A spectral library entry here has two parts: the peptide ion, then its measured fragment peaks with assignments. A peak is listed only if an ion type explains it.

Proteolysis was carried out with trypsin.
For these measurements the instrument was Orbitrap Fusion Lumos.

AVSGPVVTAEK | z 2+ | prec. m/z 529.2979
102.05	8	imm E
129.10	72	y1-18
130.09	18	y1-17
143.12	97	a2
147.11	33	y1
155.08	7	internal GP
169.13	9	internal PV-28
171.11	40	b2
197.13	21	internal PV
258.14	9	b3
347.19	6	y3
448.24	29	y4
547.31	22	y5
646.37	8	y6
743.42	52	y7
800.45	23	y8
869.47	7	y9-18
887.48	100	y9
Conf.: 0.99